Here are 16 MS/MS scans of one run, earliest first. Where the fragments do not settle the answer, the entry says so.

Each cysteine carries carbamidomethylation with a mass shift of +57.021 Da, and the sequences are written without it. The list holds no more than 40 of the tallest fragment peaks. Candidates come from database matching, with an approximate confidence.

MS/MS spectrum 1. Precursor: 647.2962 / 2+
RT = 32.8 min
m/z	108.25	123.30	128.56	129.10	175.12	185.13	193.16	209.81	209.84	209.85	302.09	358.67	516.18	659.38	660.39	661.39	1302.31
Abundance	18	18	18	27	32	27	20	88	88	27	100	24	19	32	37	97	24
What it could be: unassigned

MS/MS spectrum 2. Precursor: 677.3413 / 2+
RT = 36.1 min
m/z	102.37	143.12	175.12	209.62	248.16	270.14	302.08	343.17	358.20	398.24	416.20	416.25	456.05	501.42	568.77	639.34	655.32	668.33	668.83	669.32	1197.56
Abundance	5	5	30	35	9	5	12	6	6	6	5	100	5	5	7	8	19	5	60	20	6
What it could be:
1. RGEGVSETYTVR (0.80)
Identified fragments:
668.83  p-NH3++
175.12  y1
639.34  y5
1197.56  y11
343.17  b3
358.20  y3-NH3
668.33  p-H2O++

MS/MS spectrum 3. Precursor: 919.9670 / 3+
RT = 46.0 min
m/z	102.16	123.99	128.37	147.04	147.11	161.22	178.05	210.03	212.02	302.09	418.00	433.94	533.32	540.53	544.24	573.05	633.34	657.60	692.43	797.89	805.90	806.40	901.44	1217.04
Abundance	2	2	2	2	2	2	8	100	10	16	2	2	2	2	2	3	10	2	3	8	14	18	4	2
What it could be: not identified

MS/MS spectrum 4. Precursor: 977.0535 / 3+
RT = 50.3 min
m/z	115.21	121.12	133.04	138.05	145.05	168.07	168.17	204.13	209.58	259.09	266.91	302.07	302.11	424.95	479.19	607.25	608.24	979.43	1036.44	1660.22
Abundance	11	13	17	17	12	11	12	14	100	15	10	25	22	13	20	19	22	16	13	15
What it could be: unidentified

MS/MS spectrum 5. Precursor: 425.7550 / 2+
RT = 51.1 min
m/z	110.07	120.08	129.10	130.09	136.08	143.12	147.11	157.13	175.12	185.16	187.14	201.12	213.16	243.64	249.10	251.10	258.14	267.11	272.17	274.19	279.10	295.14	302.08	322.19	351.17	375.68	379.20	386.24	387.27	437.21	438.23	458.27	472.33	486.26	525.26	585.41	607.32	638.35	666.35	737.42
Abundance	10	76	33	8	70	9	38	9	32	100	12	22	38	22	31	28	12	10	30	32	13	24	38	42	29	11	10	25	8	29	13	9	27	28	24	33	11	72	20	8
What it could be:
1. LVLSYQK (0.90)
PTMs: none | Theoretical neutral mass: 849.4960 Da | Protein match: Type VII secretion protein EssB (BSQ49_01735, A0A3Q8CY01)
Identified fragments:
185.16  a2
638.35  y5
136.08  Y immonium
147.11  y1
213.16  b2
129.10  y1-H2O
525.26  y4
438.23  y3
258.14  y2-NH3
130.09  y1-NH3
737.42  y6

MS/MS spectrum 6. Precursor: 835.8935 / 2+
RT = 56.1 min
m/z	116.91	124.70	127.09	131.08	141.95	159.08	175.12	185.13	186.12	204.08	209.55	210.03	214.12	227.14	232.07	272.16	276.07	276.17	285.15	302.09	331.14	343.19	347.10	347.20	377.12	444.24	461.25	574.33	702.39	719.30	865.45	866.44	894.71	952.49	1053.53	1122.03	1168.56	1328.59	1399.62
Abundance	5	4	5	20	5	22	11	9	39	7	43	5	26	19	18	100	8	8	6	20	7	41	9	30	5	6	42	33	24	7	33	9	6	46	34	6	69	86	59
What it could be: not identified

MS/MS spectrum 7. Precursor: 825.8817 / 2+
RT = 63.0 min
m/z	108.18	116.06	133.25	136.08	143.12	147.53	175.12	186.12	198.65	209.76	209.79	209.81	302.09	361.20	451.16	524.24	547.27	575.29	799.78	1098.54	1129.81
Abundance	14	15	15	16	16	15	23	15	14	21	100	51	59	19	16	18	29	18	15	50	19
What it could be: unidentified

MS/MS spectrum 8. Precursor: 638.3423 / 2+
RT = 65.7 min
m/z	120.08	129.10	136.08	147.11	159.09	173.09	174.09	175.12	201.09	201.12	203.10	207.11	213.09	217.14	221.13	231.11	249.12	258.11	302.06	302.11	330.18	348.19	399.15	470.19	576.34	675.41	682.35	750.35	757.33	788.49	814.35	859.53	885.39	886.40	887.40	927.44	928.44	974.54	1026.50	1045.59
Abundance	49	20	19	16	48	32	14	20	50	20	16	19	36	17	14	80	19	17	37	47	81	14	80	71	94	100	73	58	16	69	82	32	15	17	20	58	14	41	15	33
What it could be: no confident match

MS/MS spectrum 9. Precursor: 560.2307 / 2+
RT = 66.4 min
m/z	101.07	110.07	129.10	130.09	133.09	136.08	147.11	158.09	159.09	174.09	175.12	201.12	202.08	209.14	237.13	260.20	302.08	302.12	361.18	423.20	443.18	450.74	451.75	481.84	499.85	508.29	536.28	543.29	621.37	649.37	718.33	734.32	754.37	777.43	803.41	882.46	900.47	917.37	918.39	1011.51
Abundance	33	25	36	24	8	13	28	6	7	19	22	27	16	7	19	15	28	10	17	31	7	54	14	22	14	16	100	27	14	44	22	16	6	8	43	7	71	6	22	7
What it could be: none found
Seems to contain ions of: HVGELLQPPSEETLK (3+, m/z 559.63): y1 147.11, b2 237.13, y2 260.20, b4 423.20, b5 536.28, b6 649.37, b7 777.43, y7 803.41, y8 900.47

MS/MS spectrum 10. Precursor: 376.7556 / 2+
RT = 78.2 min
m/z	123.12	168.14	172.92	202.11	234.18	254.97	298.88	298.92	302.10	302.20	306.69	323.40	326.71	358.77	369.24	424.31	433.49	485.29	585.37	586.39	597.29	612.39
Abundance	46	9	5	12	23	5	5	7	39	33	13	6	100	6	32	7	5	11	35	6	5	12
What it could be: no reliable match

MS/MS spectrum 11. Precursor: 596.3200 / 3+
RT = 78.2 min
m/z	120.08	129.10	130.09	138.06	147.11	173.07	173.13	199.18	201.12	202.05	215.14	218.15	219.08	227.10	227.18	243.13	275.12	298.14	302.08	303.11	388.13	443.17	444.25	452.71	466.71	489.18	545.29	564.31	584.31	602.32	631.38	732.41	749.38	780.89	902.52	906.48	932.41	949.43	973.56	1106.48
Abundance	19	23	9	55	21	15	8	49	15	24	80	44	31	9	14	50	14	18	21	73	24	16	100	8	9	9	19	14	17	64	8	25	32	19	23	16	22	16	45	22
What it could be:
1. LIDIDGETGEILQDKK (0.60)
Identified fragments:
199.18  a2
129.10  y1-H2O
147.11  y1
780.89  y14++
227.18  b2
130.09  y1-NH3
631.38  y5

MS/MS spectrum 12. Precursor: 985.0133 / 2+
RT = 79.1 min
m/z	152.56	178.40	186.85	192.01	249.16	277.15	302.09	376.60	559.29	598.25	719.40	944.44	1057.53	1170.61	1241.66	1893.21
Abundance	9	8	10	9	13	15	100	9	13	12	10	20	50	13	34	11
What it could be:
1. IGNSNEIAILQQEAANQR (0.90)
PTMs: none | Theoretical neutral mass: 1968.0025 Da | Protein match: DNA repair protein (BSQ49_03400, A0A3S6QMY1)
Identified fragments:
1057.53  y9
1241.66  y11
944.44  y8
559.29  y5
1170.61  y10
598.25  b6-NH3

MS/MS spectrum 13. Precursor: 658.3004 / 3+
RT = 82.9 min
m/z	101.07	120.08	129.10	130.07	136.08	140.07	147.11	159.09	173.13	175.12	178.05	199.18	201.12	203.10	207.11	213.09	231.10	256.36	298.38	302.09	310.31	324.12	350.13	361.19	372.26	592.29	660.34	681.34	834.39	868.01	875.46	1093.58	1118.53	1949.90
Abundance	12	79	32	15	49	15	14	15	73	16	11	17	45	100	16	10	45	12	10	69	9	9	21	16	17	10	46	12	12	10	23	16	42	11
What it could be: unknown

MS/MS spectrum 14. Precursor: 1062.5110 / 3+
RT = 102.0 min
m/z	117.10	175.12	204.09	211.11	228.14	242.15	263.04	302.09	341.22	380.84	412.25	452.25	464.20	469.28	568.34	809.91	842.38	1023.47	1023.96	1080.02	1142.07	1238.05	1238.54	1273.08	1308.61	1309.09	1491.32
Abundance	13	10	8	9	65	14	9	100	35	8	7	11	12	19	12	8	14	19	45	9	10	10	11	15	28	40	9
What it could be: no reliable match

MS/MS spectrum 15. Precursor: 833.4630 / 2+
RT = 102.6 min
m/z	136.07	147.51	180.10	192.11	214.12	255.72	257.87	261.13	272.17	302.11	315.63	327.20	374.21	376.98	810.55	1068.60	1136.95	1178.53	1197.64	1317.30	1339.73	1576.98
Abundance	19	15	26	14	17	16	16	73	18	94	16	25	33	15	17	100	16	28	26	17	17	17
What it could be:
1. NVLAAEPDIVLGLEGR (0.90)
PTMs: none | Theoretical neutral mass: 1664.9097 Da | Protein match: UDP-D-galactose--(Glucosyl)lipopolysaccharide-1, 6-D-galactosyltransferase (BSQ50_11845, A0A3S6R3E9)
Identified fragments:
1068.60  y10
1197.64  y11
327.20  b3
1339.73  y13
214.12  b2

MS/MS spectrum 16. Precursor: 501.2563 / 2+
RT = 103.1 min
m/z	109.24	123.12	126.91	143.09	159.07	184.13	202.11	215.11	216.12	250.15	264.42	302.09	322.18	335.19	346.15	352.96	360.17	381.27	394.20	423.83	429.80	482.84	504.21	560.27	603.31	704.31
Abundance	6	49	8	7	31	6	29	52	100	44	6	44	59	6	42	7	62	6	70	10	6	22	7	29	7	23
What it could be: none found

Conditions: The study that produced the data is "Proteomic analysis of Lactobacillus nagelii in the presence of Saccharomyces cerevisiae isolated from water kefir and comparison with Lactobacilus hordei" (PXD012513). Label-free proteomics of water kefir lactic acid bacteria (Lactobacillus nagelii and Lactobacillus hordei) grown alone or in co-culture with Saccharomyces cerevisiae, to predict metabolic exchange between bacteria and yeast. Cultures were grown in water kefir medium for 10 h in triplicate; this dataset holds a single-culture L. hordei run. Conditions of this sample: organism: Liquorilactobacillus hordei; strain: TMW 1.1822; material: whole culture cells; treatment: none (single culture); time: 10 hour; medium: water kefir medium. The proteins were cleaved with trypsin. Instrument: Q Exactive HF, HCD.